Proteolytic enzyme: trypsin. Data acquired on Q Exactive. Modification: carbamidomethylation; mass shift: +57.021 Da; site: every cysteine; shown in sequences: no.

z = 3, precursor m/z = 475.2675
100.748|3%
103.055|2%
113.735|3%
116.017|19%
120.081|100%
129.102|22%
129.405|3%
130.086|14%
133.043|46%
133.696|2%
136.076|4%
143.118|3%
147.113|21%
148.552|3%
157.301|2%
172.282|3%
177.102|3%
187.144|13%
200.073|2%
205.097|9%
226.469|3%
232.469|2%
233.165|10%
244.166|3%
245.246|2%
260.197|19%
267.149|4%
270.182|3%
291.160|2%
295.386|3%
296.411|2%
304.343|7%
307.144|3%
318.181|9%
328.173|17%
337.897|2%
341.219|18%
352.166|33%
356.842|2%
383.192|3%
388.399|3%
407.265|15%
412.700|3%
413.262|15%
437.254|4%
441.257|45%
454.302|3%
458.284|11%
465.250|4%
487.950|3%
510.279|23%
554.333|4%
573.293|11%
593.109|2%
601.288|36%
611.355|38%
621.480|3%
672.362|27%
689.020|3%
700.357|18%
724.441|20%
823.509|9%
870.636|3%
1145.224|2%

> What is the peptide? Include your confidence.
{"RNGLCVLGFFLK": 0.99}

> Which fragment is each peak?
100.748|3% ?
103.055|2% ?
113.735|3% ?
116.017|19% ?
120.081|100% immonium F
129.102|22% y1-H2O
129.405|3% ?
130.086|14% y1-NH3
133.043|46% immonium C(cam)
133.696|2% ?
136.076|4% ?
143.118|3% ?
147.113|21% y1
148.552|3% ?
157.301|2% ?
172.282|3% ?
177.102|3% internal GF-CO
187.144|13% ?
200.073|2% ?
205.097|9% internal GF
226.469|3% ?
232.469|2% ?
233.165|10% ?
244.166|3% ?
245.246|2% ?
260.197|19% y2
267.149|4% ?
270.182|3% internal VLG
291.160|2% ?
295.386|3% ?
296.411|2% ?
304.343|7% ?
307.144|3% ?
318.181|9% internal LGF
328.173|17% b3
337.897|2% ?
341.219|18% ?
352.166|33% internal GFF
356.842|2% ?
383.192|3% ?
388.399|3% ?
407.265|15% y3
412.700|3% ?
413.262|15% a4
437.254|4% ?
441.257|45% b4
454.302|3% ?
458.284|11% ?
465.250|4% internal LGFF
487.950|3% ?
510.279|23% ?
554.333|4% y4
573.293|11% a5
593.109|2% ?
601.288|36% b5
611.355|38% y5
621.480|3% ?
672.362|27% a6
689.020|3% ?
700.357|18% b6
724.441|20% y6
823.509|9% y7
870.636|3% ?
1145.224|2% ?

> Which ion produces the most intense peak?
The signal at m/z 120.081 corresponds to immonium F, namely the immonium ion of phenylalanine.

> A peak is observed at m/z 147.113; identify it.
At m/z 147.113: y1, corresponding to the last residue (K), charge 1+.